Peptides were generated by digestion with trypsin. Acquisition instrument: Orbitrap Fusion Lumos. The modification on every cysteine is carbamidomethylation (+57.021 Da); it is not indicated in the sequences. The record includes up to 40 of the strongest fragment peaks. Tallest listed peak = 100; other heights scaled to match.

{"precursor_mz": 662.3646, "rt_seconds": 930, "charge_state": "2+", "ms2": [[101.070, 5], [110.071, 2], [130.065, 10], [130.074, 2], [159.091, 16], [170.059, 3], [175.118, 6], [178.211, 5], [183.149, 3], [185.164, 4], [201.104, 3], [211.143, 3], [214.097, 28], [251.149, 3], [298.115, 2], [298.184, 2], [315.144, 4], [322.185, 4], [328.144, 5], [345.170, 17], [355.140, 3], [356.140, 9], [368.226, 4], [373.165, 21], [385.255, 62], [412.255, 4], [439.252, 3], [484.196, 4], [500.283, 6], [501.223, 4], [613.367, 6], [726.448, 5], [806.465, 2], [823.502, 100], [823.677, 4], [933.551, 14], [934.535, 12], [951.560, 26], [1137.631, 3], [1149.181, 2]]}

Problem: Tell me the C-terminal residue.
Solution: R, arginine.

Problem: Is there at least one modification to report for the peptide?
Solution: Negative.

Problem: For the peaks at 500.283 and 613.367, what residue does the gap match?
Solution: The spacing of 113.084 matches leucine or isoleucine (L/I), whose residue mass is 113.084.

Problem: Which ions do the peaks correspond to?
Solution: y1 +R 175.118, y3 +PL 385.255, y4 +D 500.283, y5 +L 613.367, y6 +L 726.448, y7 +P 823.502, y7^2+ 412.255, y8 +Q 951.560, y9 +W 1137.631, b2 +WW 373.165, b3 +Q 501.223, y3-NH3 368.226, y5-H2O^2+ 298.184, y8-H2O 933.551, y8-NH3 934.535, b3-NH3 484.196, a2 345.170, PL-CO internal 183.149, PL internal 211.143, WQ internal 315.144, PLLD internal 439.252, imm Q 101.070, imm W 159.091

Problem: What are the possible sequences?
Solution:
1. WWQPLLDPLR (firm, 99%)